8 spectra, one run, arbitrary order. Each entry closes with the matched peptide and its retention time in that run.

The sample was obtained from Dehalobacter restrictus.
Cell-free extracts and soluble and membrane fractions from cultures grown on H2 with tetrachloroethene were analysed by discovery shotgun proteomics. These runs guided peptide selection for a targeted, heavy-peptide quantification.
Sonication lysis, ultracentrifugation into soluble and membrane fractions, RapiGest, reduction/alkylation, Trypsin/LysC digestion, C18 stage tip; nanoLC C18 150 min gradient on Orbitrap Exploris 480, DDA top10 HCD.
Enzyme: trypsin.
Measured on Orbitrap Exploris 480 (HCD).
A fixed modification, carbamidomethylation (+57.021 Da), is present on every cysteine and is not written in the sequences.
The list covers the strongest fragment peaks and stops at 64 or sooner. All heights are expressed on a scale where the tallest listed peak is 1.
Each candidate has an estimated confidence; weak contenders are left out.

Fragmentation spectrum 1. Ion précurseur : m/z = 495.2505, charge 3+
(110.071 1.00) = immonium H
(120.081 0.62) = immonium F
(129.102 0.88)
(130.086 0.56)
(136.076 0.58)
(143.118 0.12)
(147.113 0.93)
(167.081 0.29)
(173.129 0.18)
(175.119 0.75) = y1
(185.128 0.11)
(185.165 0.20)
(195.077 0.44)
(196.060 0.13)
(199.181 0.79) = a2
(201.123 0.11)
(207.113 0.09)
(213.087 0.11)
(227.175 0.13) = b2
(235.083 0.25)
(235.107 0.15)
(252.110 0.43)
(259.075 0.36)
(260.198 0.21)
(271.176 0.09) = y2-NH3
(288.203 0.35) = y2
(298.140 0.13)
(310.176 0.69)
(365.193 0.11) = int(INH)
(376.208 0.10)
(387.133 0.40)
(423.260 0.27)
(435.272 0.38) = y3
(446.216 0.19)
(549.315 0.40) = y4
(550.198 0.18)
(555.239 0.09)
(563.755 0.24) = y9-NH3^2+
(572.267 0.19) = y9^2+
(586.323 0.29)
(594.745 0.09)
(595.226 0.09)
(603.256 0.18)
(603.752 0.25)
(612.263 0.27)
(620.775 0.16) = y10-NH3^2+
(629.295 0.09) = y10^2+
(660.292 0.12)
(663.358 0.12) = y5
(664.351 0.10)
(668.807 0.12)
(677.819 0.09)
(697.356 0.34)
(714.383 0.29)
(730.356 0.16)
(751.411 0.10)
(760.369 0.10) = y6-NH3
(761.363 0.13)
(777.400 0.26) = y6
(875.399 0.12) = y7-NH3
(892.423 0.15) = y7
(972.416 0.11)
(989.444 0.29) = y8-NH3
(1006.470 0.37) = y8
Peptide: IINHNN[Deamidated]NNNFLR (good) or IINHNNN[Deamidated]NNFLR (speculative)
Recorded at 45.2 min

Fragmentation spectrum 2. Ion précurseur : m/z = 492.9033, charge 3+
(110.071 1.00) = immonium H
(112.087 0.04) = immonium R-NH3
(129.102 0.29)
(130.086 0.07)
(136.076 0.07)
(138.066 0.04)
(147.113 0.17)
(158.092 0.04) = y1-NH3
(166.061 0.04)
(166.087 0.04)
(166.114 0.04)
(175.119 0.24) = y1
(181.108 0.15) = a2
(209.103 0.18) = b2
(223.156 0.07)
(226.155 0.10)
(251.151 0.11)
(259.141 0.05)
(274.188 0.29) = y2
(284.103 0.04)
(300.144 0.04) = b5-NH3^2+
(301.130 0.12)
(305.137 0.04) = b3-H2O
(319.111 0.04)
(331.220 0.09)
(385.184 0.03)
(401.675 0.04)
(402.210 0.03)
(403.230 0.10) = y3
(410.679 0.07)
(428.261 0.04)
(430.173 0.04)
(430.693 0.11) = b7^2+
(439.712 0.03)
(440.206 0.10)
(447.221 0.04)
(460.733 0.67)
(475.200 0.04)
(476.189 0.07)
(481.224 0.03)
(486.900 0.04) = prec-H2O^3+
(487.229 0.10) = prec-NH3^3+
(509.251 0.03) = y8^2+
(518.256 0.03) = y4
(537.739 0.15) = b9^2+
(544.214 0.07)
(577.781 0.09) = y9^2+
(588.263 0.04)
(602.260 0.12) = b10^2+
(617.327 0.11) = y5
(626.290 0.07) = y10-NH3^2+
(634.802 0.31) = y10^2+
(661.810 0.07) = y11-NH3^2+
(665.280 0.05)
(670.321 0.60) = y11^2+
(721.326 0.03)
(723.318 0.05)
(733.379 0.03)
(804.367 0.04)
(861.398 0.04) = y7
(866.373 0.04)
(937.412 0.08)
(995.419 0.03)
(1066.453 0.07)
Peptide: HANHREDVDEVR (firm)
Recorded at 29.2 min

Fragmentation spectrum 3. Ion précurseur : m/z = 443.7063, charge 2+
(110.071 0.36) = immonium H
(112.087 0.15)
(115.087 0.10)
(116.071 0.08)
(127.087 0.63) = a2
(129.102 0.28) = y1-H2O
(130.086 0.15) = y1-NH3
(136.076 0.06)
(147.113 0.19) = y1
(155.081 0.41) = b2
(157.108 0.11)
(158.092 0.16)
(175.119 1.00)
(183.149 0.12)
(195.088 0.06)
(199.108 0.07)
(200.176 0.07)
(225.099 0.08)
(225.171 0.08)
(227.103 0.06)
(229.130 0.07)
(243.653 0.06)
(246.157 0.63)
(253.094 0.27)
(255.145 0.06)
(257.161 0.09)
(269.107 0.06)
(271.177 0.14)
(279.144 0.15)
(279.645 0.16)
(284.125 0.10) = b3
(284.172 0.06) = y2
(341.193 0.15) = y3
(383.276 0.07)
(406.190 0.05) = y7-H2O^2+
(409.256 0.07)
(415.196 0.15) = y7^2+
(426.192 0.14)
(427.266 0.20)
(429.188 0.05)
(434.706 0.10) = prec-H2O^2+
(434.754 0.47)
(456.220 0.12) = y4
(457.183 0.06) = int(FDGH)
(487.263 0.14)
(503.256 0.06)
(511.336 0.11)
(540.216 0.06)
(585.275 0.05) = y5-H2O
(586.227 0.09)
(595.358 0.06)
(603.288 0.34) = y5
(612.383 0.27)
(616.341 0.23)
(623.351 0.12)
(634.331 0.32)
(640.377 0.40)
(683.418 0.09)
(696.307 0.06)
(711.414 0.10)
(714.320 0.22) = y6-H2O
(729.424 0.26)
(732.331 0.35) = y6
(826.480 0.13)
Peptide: GPEFDGHK (firm)
Recorded at 31.9 min

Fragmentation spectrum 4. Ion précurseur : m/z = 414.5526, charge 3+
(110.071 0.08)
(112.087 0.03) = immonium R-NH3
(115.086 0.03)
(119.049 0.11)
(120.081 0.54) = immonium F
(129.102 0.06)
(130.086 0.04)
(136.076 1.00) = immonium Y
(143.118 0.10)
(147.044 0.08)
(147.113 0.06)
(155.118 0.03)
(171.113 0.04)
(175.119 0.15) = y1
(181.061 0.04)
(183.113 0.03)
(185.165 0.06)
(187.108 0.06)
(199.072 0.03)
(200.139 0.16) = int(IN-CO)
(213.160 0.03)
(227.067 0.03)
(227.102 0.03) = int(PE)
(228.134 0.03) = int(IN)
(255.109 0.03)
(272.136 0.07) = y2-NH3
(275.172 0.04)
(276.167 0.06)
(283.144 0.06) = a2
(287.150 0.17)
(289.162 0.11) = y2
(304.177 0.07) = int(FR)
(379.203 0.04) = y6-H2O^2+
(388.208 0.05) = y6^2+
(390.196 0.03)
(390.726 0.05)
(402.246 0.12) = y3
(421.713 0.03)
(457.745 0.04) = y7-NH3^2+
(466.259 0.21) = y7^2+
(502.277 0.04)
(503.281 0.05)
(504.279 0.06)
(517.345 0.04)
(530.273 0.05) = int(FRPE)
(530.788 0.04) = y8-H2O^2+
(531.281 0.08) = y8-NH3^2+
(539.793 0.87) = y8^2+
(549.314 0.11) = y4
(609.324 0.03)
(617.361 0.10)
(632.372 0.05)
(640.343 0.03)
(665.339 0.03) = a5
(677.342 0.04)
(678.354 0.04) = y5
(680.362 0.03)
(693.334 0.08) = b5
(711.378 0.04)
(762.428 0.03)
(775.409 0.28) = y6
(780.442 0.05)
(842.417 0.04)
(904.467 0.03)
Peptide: YFRPEFINR (firm)
Recorded at 53.2 min

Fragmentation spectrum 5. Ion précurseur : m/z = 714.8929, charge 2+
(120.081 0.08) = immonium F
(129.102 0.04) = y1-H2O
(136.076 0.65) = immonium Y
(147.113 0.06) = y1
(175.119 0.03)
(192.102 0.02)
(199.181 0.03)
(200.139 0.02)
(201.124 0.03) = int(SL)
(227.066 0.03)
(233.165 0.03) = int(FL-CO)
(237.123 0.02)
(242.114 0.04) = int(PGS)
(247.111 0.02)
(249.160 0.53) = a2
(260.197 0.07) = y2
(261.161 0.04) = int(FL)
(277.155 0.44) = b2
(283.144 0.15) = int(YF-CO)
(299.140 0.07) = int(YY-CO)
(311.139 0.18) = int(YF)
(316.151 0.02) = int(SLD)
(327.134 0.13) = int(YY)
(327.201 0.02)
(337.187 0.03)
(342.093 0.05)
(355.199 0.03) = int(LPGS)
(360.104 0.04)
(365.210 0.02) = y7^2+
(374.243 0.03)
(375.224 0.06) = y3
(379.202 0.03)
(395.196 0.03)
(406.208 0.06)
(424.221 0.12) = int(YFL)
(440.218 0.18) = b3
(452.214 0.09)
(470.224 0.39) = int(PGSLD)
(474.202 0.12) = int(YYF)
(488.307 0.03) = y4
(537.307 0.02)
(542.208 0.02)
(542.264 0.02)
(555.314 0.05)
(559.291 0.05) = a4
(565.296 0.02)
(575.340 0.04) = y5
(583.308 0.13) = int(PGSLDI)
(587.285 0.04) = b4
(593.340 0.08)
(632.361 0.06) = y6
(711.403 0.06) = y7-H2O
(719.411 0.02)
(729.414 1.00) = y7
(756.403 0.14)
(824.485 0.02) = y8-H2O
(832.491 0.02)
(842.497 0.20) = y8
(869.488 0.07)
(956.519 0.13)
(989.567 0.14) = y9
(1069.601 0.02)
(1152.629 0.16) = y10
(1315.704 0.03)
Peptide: IYYFLPGSLDIK (firm)
Recorded at 71.8 min

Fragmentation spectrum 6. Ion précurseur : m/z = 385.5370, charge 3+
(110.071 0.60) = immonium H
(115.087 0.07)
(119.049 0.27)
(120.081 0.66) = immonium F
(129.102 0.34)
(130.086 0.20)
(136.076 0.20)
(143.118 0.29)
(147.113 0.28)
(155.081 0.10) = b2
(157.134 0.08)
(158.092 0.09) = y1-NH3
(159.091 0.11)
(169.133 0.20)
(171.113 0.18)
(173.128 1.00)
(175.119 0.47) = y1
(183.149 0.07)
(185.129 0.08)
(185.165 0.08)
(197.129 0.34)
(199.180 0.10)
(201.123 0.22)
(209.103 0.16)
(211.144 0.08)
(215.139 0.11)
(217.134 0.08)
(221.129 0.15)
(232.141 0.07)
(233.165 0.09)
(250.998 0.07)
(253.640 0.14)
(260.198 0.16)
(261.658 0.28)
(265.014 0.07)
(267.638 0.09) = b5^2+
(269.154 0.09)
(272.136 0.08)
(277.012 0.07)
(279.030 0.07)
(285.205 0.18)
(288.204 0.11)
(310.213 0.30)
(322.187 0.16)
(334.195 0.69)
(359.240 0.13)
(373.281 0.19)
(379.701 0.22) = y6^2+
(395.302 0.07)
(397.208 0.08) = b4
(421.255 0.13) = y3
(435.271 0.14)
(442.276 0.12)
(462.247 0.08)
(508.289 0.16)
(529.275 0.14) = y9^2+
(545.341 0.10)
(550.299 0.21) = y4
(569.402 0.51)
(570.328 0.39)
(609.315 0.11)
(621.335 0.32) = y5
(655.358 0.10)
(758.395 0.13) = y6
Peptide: PGLEHAEFVR (firm)
Recorded at 58.1 min

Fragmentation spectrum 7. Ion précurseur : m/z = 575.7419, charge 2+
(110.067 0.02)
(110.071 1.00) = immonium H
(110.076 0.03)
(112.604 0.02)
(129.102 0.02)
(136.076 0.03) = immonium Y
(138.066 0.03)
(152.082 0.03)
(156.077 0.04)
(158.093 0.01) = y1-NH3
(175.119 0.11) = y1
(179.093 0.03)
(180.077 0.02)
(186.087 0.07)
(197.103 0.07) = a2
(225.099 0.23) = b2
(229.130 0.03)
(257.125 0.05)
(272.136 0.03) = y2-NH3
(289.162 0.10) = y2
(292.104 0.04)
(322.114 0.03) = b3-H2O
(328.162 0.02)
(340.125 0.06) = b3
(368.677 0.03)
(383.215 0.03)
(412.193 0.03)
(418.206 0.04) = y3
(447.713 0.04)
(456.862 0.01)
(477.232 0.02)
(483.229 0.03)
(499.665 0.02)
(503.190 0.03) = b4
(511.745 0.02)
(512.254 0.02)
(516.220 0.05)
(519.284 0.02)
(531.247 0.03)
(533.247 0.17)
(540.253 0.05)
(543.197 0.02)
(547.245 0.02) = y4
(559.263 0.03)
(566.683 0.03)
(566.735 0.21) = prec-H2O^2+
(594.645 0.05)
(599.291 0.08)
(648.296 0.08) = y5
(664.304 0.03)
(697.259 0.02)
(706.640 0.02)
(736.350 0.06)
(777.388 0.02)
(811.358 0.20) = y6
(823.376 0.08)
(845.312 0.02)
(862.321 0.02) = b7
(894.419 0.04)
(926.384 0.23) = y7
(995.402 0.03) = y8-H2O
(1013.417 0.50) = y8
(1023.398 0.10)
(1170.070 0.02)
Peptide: HSDYTEENR (firm)
Recorded at 28.0 min

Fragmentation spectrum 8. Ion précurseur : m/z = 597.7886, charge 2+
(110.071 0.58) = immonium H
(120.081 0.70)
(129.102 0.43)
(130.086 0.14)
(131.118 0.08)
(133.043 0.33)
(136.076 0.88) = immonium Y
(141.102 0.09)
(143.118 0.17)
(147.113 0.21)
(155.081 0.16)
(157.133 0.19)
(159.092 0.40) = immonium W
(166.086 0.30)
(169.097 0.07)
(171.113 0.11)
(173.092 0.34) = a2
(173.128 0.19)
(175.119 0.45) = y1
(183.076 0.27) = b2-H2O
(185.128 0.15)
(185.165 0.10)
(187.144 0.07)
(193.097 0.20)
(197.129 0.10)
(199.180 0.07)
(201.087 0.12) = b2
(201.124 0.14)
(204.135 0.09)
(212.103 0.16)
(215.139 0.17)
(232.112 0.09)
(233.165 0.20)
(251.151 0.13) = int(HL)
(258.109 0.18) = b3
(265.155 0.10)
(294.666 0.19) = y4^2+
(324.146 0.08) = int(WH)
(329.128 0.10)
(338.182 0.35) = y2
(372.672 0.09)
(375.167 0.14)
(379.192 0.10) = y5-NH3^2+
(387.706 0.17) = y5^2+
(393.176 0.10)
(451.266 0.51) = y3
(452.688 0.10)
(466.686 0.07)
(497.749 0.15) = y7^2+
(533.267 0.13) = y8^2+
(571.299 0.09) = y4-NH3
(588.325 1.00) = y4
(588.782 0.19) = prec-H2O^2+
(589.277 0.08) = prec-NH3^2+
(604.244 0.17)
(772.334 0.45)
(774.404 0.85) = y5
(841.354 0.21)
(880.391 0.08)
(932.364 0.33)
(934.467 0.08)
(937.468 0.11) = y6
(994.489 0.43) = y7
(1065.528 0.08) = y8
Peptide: EAGYWHLYR (firm)
Recorded at 55.7 min